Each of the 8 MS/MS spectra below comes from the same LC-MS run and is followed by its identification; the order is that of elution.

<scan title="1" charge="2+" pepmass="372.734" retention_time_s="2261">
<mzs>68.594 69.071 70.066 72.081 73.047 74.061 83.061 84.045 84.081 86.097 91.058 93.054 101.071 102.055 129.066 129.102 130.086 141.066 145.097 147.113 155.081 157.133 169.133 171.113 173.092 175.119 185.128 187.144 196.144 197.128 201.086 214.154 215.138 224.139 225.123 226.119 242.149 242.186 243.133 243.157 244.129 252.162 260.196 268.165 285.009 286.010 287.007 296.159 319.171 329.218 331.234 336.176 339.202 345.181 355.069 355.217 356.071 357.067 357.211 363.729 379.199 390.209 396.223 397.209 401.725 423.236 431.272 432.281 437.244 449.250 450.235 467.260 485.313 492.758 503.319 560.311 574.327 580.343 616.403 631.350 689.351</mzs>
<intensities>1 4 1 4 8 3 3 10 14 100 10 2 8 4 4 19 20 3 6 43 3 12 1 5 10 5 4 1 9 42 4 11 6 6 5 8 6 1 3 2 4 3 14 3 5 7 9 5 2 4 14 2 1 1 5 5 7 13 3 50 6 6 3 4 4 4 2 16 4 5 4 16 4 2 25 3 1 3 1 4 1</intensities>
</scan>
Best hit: QLATAIK
Est. probability: 0.99
Share of listed intensity explained: 66%; Bond coverage: 6 of 6; Protein: Small ribosomal subunit protein bS18 (rpsR, Q9HUN0); Measured neutral mass: 743.453 Da; Order not shown by the fragments: none
Fragment matches: 74.06 -> T immonium, 84.05 -> Q-17 immonium, 84.08 -> K-17 immonium, 86.10 -> L/I immonium, 101.07 -> a1, 129.10 -> y1-18, 130.09 -> y1-17, 145.10 -> AT-28 internal, 147.11 -> y1, 155.08 -> AT-18 internal, 157.13 -> LA-28 internal, 173.09 -> AT internal, 185.13 -> LA internal, 214.15 -> a2, 224.14 -> b2-18, 225.12 -> b2-17, 226.12 -> ATA-18 internal, 242.15 -> b2, 242.19 -> y2-18, 243.16 -> y5-18^2, 244.13 -> ATA internal, 252.16 -> y5^2, 260.20 -> y2, 296.16 -> b3-17, 331.23 -> y3, 357.21 -> LATA internal, 363.73 -> prec-18^2, 396.22 -> b4-18, 397.21 -> b4-17, 432.28 -> y4, 467.26 -> b5-18, 503.32 -> y5, 580.34 -> b6-18, 616.40 -> y6

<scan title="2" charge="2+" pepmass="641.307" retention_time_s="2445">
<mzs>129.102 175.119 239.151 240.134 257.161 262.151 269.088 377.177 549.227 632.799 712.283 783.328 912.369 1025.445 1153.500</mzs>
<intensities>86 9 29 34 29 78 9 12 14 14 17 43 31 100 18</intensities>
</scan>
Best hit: KQLEAYGDDSR
Est. probability: 0.99
Share of listed intensity explained: 82%; Bond coverage: 9 of 10; Protein: Methylenetetrahydrofolate reductase (metF, Q9I687); Measured neutral mass: 1280.599 Da; Order not shown by the fragments: G7-D8
Fragment matches: 175.12 -> y1, 239.15 -> b2-18, 240.13 -> b2-17, 257.16 -> b2, 262.15 -> y2, 377.18 -> y3, 549.23 -> y5, 632.80 -> prec-17^2, 712.28 -> y6, 783.33 -> y7, 912.37 -> y8, 1025.45 -> y9, 1153.50 -> y10

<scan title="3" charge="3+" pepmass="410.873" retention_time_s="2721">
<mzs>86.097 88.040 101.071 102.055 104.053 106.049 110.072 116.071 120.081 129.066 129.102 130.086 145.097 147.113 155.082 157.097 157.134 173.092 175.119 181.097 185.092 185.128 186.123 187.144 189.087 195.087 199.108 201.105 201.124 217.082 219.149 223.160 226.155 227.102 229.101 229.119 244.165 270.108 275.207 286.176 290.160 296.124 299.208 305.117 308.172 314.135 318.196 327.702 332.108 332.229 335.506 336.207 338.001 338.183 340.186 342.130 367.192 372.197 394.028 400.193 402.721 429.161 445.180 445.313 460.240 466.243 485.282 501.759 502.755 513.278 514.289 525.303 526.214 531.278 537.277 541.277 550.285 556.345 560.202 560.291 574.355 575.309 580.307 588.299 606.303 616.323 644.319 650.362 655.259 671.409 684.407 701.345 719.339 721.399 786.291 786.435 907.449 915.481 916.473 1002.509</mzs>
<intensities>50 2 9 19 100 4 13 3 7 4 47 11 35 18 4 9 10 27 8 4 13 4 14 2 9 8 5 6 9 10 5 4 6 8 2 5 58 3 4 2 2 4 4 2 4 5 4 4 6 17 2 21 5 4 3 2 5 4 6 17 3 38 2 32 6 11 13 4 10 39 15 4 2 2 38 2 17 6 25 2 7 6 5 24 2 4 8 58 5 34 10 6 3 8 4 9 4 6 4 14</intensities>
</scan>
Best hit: MPSEDPELGKK
Est. probability: 0.99
Share of listed intensity explained: 46%; Bond coverage: 10 of 10; Protein: Protein translocase subunit SecF (secF, Q9HXI2); Measured neutral mass: 1229.597 Da; Order not shown by the fragments: none
Fragment matches: 86.10 -> L/I immonium, 88.04 -> D immonium, 102.06 -> E immonium, 104.05 -> M immonium, 129.10 -> y1-18, 130.09 -> y1-17, 147.11 -> y1, 201.11 -> a2, 223.16 -> y4^2, 229.10 -> b2, 275.21 -> y2, 296.12 -> PSE-18 internal, 299.21 -> LGK internal, 314.14 -> PSE internal, 332.11 -> SED internal, 332.23 -> y3, 336.21 -> y6^2, 340.19 -> PEL internal, 342.13 -> EDP internal, 367.19 -> y10^3, 429.16 -> PSED internal, 445.18 -> b4, 445.31 -> y4, 501.76 -> y9^2, 525.30 -> PELGK internal, 526.21 -> PSEDP internal, 541.28 -> y10-18^2, 550.29 -> y10^2, 556.35 -> y5-18, 560.20 -> b5, 574.36 -> y5, 655.26 -> PSEDPE internal, 671.41 -> y6, 786.29 -> b7, 786.44 -> y7, 915.48 -> y8, 1002.51 -> y9
Looks chimeric with: TALAQYR (2+), giving 173.09 -> b2, 175.12 -> y1, 286.18 -> b3, 338.18 -> y2, 466.24 -> y3, 537.28 -> y4, 650.36 -> y5, 721.40 -> y6

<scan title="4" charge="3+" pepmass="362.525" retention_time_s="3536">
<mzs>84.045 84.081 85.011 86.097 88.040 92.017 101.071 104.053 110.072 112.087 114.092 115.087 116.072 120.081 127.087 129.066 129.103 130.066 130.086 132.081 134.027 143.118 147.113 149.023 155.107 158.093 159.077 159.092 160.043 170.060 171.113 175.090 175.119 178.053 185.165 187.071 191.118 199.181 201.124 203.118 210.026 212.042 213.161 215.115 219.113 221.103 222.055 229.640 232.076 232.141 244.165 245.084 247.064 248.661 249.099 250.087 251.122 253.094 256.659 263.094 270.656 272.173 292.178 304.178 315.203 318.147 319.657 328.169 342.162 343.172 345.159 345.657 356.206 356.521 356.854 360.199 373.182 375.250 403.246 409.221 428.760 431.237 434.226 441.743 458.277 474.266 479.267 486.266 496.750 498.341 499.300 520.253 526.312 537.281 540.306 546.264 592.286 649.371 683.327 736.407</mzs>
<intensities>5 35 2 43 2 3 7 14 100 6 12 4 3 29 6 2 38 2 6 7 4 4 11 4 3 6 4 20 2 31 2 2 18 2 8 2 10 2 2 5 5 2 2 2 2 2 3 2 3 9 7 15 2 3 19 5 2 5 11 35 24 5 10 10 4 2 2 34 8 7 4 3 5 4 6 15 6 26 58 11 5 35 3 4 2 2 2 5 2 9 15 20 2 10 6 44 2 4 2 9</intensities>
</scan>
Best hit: RFVHDAQGR
Est. probability: 0.99
Share of listed intensity explained: 46%; Bond coverage: 7 of 8; Protein: Pyochelin synthetase PchE (pchE, G3XCV2); Measured neutral mass: 1084.553 Da; Order not shown by the fragments: R1-F2
Fragment matches: 84.05 -> Q-17 immonium, 88.04 -> D immonium, 101.07 -> Q immonium, 110.07 -> H immonium, 112.09 -> R-17 immonium, 120.08 -> F immonium, 158.09 -> y1-17, 159.08 -> DA-28 internal, 175.12 -> y1, 187.07 -> DA internal, 215.12 -> y2-17, 232.14 -> y2, 253.09 -> HD internal, 270.66 -> b4^2, 304.18 -> b2, 319.66 -> b5-17^2, 328.17 -> b5^2, 342.16 -> y6^2, 343.17 -> y3-17, 356.52 -> prec-18^3, 356.85 -> prec-17^3, 360.20 -> y3, 375.25 -> a3, 403.25 -> b3, 431.24 -> y4, 540.31 -> b4, 546.26 -> y5, 683.33 -> y6

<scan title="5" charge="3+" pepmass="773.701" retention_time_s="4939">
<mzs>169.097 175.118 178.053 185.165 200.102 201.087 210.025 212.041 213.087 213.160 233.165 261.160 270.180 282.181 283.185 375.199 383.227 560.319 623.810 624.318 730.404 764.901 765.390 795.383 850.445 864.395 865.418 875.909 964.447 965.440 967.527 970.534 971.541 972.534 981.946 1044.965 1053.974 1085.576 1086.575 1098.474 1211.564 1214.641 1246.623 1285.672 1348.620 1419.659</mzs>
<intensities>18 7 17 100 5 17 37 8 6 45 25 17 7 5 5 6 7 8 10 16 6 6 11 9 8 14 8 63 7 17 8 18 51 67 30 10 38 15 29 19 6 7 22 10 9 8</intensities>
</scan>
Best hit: VIGSPDPYAAHIDGMGGATSSTSK
Est. probability: 0.90
Share of listed intensity explained: 43%; Bond coverage: 9 of 23; Protein: 2-methylaconitate cis-trans isomerase PrpF (PA0793, Q9I5E5); Measured neutral mass: 2318.081 Da; Order not shown by the fragments: V1-I2, P5-D6, P7-A9, D13-M15, G16-K24
Fragment matches: 185.17 -> a2, 213.09 -> PD internal, 213.16 -> b2, 270.18 -> b3, 795.38 -> y9, 875.91 -> y18^2, 965.44 -> y11-18, 981.95 -> y20^2, 1044.97 -> y22-18^2, 1053.97 -> y22^2, 1098.47 -> y12, 1211.56 -> y13, 1348.62 -> y14, 1419.66 -> y15

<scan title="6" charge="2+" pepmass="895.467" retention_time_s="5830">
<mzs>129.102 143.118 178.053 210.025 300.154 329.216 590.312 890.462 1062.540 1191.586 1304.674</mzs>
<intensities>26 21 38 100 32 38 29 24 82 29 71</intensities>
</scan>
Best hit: VSGIELEATSNVTDNLK
Est. probability: 0.90
Share of listed intensity explained: 60%; Bond coverage: 5 of 16; Protein: Metal-pseudopaline receptor CntO (fiuA, Q9I648); Measured neutral mass: 1788.919 Da; Order not shown by the fragments: V1-E5, A8-T9, S10-V12, T13-K17
Fragment matches: 129.10 -> y1-18, 300.15 -> GIE internal, 590.31 -> y5, 890.46 -> y8, 1062.54 -> y10, 1191.59 -> y11, 1304.67 -> y12

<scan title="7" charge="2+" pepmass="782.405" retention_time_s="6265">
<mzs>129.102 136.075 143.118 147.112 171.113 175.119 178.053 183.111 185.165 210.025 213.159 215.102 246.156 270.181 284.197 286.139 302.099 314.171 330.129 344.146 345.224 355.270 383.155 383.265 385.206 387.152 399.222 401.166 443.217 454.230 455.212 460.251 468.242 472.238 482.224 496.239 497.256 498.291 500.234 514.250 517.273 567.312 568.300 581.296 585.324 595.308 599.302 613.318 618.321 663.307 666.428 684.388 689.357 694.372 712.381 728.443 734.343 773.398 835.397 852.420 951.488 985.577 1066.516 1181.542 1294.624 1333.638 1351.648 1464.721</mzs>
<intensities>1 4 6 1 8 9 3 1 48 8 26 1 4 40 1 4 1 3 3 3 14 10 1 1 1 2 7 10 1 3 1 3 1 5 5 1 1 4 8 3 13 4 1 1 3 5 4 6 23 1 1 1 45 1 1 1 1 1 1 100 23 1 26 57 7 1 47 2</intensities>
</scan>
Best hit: VLGLDDVYATGDVAR
Est. probability: 0.99
Share of listed intensity explained: 89%; Bond coverage: 14 of 14; Protein: FAD/NAD(P)-binding domain-containing protein (PA2691, Q9I0F1); Measured neutral mass: 1562.795 Da; Order not shown by the fragments: none
Fragment matches: 136.08 -> Y immonium, 143.12 -> LG-28 internal, 171.11 -> LG internal, 175.12 -> y1, 185.17 -> a2, 213.16 -> b2, 215.10 -> DV internal, 246.16 -> y2, 270.18 -> b3, 284.20 -> LGL internal, 286.14 -> GLD internal, 330.13 -> DDV internal, 344.15 -> LDD internal, 345.22 -> y3, 355.27 -> a4, 383.27 -> b4, 399.22 -> LGLD internal, 401.17 -> GLDD internal, 460.25 -> y4, 498.29 -> b5, 517.27 -> y5, 585.32 -> a6, 595.31 -> b6-18, 613.32 -> b6, 618.32 -> y6, 684.39 -> a7, 689.36 -> y7, 694.37 -> b7-18, 712.38 -> b7, 773.40 -> prec-18^2, 835.40 -> y8-17, 852.42 -> y8, 951.49 -> y9, 1066.52 -> y10, 1181.54 -> y11, 1294.62 -> y12, 1333.64 -> y13-18, 1351.65 -> y13, 1464.72 -> y14

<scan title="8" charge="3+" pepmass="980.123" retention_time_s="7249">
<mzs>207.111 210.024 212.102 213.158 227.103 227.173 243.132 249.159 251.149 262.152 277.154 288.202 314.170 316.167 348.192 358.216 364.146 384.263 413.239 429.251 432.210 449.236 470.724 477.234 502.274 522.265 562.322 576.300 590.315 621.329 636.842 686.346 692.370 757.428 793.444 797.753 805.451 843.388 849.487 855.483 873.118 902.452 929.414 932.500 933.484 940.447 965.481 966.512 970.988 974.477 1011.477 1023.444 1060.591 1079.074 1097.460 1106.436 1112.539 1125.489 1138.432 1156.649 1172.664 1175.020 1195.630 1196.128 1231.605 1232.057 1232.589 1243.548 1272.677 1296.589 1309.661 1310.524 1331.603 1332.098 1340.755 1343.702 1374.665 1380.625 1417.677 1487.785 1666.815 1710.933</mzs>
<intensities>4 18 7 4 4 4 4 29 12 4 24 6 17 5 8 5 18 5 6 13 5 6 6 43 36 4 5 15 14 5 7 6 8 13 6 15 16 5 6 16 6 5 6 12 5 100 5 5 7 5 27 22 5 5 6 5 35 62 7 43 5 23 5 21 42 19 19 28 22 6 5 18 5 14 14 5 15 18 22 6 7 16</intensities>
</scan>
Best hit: IYAELVGFGMSGDAFHMTAPPEDGAGAAR
Est. probability: 0.90
Share of listed intensity explained: 47%; Bond coverage: 13 of 28; Protein: 3-oxoacyl-[acyl-carrier-protein] synthase 2 (fabF1, G3XDA2); Measured neutral mass: 2937.347 Da; Order not shown by the fragments: I1-Y2, G7-F8, G9-M10, S11-F15, H16-M17, P21-D23, G24-R29
Fragment matches: 213.16 -> LV internal, 227.10 -> PE internal, 243.13 -> EL internal, 249.16 -> a2, 277.15 -> b2, 314.17 -> AEL internal, 348.19 -> b3, 413.24 -> AELV internal, 449.24 -> a4, 470.72 -> y10^2, 477.23 -> b4, 502.27 -> y6, 562.32 -> a5, 590.32 -> b5, 843.39 -> y9, 929.41 -> y19^2, 932.50 -> b9-18, 940.45 -> y10, 1011.48 -> y11, 1023.44 -> y21^2, 1112.54 -> y12, 1125.49 -> y23^2, 1175.02 -> y24^2, 1331.60 -> y27^2, 1332.10 -> y27^2 M+1, 1380.63 -> y14
Looks chimeric with: HIAEAVAIPQILYNVPGR (2+), giving 251.15 -> b2, 522.27 -> b5, 692.37 -> b7, 805.45 -> b8, 1156.65 -> y10

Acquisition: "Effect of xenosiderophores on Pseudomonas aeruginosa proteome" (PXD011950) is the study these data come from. organism=Pseudomonas aeruginosa PAO1. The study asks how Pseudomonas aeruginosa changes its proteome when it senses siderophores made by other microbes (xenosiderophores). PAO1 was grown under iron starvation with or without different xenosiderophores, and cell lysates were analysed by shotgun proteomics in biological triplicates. Conditions of this sample: strain: PAO1; material: cell lysate; medium: iron-starvation medium. The proteins were cleaved with trypsin. Tandem mass spectra were obtained on Q Exactive.